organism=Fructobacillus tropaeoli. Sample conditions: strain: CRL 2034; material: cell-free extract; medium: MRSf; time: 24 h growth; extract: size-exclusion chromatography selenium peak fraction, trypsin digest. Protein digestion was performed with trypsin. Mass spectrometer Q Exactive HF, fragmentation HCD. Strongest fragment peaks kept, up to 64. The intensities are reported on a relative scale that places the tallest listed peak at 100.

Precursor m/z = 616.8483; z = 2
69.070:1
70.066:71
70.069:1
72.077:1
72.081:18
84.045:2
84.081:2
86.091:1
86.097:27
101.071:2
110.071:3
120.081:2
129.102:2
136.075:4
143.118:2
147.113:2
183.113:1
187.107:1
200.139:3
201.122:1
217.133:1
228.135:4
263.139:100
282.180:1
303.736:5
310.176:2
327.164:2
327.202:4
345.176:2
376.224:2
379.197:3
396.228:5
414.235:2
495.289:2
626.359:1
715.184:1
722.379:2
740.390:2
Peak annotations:
| m/z | ion |
|---|---|
| 263.139 | y2 |
| 70.066 | imm. P |
| 86.097 | imm. L/I |
| 72.081 | imm. V |
| 396.228 | b4-H2O |
| 228.135 | b2 |
| 327.202 | b3 |
| 200.139 | a2 |
| 495.289 | b5-H2O |
| 120.081 | imm. F |
| 414.235 | b4 |
| 345.176 | internal SVGT |
| 310.176 | b3-NH3 |
| 84.045 | imm. Q-NH3 |
| 740.390 | b8-H2O |
| 376.224 | y3 |
| 101.071 | a1 |
| 187.107 | internal VS |
Candidate: QVVSVGTSVIPF
Est. probability: 0.65
Measured neutral mass: 1231.682 Da